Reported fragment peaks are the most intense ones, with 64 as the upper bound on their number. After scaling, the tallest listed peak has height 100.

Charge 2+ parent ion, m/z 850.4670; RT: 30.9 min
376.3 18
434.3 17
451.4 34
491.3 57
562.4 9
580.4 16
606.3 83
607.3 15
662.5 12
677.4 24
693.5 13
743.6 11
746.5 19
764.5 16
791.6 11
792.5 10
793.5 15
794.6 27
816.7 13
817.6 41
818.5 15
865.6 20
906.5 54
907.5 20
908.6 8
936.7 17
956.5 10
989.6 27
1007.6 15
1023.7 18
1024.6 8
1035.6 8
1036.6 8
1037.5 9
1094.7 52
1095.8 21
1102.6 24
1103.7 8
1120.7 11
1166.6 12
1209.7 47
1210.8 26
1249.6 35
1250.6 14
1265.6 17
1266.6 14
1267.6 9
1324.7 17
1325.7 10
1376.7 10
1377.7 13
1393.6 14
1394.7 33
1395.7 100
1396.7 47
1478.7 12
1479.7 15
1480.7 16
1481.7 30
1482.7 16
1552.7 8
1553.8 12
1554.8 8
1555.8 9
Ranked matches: {"[iTRAQ8plex]-ADDASAATIEK[iTRAQ8plex]": "99%"}
Modified residues: an iTRAQ 8-plex tag on the N-terminus and an iTRAQ 8-plex tag on K11; Calculated monoisotopic mass: 1698.9250 Da; Precursor mass error: -3.2 ppm; Share of listed intensity explained: 58%; Cleavages seen: 10 of 10; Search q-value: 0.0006; From protein: WW domain-binding protein 11 (Wbp11, Q5PQQ2)
Annotation:
376.3 18 b1
434.3 17 y1-NH3
451.4 34 y1
491.3 57 b2
562.4 9 y2-H2O
580.4 16 y2
606.3 83 b3
607.3 15 b3 isotope
662.5 12 ?
677.4 24 b4
693.5 13 y3
743.6 11 ?
746.5 19 b5-H2O
764.5 16 b5
791.6 11 ?
792.5 10 ?
793.5 15 ?
794.6 27 y4
816.7 13 ?
817.6 41 ?
818.5 15 ?
865.6 20 y5
906.5 54 b7
907.5 20 b7 isotope
908.6 8 ?
936.7 17 y6
956.5 10 ?
989.6 27 b8-H2O
1007.6 15 b8
1023.7 18 y7
1024.6 8 y7 isotope
1035.6 8 ?
1036.6 8 ?
1037.5 9 ?
1094.7 52 y8
1095.8 21 y8 isotope
1102.6 24 b9-H2O
1103.7 8 b9-H2O isotope
1120.7 11 b9
1166.6 12 ?
1209.7 47 y9
1210.8 26 y9 isotope
1249.6 35 b10
1250.6 14 b10 isotope
1265.6 17 ?
1266.6 14 ?
1267.6 9 ?
1324.7 17 y10
1325.7 10 y10 isotope
1376.7 10 ?
1377.7 13 ?
1393.6 14 ?
1394.7 33 ?
1395.7 100 ?
1396.7 47 ?
1478.7 12 ?
1479.7 15 ?
1480.7 16 ?
1481.7 30 ?
1482.7 16 ?
1552.7 8 ?
1553.8 12 ?
1554.8 8 ?
1555.8 9 ?

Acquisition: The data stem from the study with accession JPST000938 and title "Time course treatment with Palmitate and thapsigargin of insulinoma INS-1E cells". This one is from Rattus rattus. Conditions of this sample: material: INS-1E insulinoma cells; strain: INS-1E. Digestion was done with trypsin. Instrument: LTQ Orbitrap Velos, CID. Low-resolution MS/MS; allow 0.5 m/z on fragment masses.